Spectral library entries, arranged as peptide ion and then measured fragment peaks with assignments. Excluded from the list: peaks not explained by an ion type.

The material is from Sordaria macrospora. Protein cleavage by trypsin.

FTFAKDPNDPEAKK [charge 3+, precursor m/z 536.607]
129.10	80	y_1-H2O
130.09	9	y_1-NH3
147.11	15	y_1
191.12	6	int FA-CO
199.11	5	int PE-CO
200.14	25	int AK
216.13	7	int KD-CO
219.11	4	int FA
221.13	83	a_2
227.10	7	int PE
231.11	14	b_2-H2O
244.13	6	int KD
249.12	32	b_2
275.21	8	y_2
286.67	6	y_5 2+
298.14	10	int PEA
315.17	10	int AKD
327.13	9	int DPN
329.22	4	y_3-NH3
346.24	12	y_3
347.21	4	int FAK
378.18	6	b_3-H2O
426.23	12	int PEAK
442.15	5	int DPND
462.23	31	int FAKD
553.22	4	int PNDPE
554.33	3	y_5-H2O
572.34	89	y_5
606.82	10	y_11 2+
624.26	5	int PNDPEA
680.35	17	y_12 2+
687.37	10	y_6
710.35	10	b_6
730.87	8	y_13 2+
801.41	5	y_7
880.45	5	y_8-H2O
881.43	5	y_8-NH3
898.46	100	y_8
995.47	3	y_9-H2O
1013.49	31	y_9
1141.58	18	y_10
Probability correct: 99%

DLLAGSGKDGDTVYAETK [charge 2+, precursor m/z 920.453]
129.10	32	y_1-H2O
130.09	9	y_1-NH3
136.08	18	imm. Y
147.11	21	y_1
201.12	49	a_2
229.12	100	b_2
230.15	11	y_2-H2O
235.11	6	int YA
248.16	75	y_2
342.20	61	b_3
359.19	20	y_3-H2O
377.20	19	y_3
413.24	9	b_4
442.27	4	a_5
448.24	30	y_4
470.26	8	b_5
557.29	5	b_6
611.30	47	y_5
710.37	11	y_6
714.33	16	y_14 2+
749.85	33	y_15 2+
806.39	16	y_16 2+
811.41	29	y_7
857.44	14	b_9
862.94	6	y_17 2+
914.45	4	b_10
983.47	32	y_9
1029.49	18	b_11
1098.50	48	y_10
1112.51	4	b_12-H2O
1130.53	9	b_12
1211.59	6	b_13-H2O
1226.58	16	y_11
1229.61	23	b_13
1283.60	40	y_12
1370.63	27	y_13
1392.66	8	b_14
1409.65	10	y_14-H2O
1427.66	85	y_14
1463.72	8	b_15
1480.68	4	y_15-H2O
1498.70	55	y_15
1592.74	12	b_16
1611.77	5	y_16
Probability correct: 99%

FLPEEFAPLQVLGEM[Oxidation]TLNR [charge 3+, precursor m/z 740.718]
175.12	5	y_1
233.16	21	a_2
261.16	5	b_2
289.16	4	y_2
339.20	26	int PLQ
356.15	18	int PEE
503.22	11	int PEEF
503.29	6	y_4
574.25	34	int PEEFA
586.33	5	y_5-CH4SO
772.39	60	y_7-CH4SO
779.37	10	y_6
834.40	17	b_7
836.39	100	y_7
885.47	19	y_8-CH4SO
949.47	42	y_8
1048.53	12	y_9
Probability correct: 99%

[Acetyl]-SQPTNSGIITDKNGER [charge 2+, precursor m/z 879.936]
171.11	4	int GI
175.12	8	y_1
199.11	5	int PT
240.10	31	b_2-H2O
258.11	7	b_2
295.14	7	int PTN-H2O
313.15	11	int PTN
355.16	5	b_3
361.18	5	y_3
372.19	2	int NSGI
400.18	9	int PTNS
438.20	2	b_4-H2O
475.23	10	y_4
551.80	2	y_10 2+
552.24	3	b_5-H2O
570.29	8	int PTNSGI
595.31	4	y_11 2+
603.32	31	y_5
652.33	11	y_12 2+
657.29	8	b_6
696.29	5	b_7-H2O
702.86	5	y_13 2+
714.31	2	b_7
718.35	11	y_6
742.38	14	y_14-H2O 2+
742.87	14	y_14-NH3 2+
751.38	100	y_14 2+
806.41	12	y_15-H2O 2+
806.90	14	y_15-NH3 2+
815.41	4	y_15 2+
819.40	38	y_7
827.39	3	b_8
870.93	10	precursor-H2O 2+
871.42	15	precursor-NH3 2+
932.48	57	y_8
1045.56	14	y_9
1102.59	47	y_10
1189.62	40	y_11
1286.63	5	y_12-NH3
1303.66	20	y_12
1386.69	3	y_13-H2O
1404.71	15	y_13
1483.75	5	y_14-H2O
1484.74	12	y_14-NH3
1501.76	61	y_14
Probability correct: 99%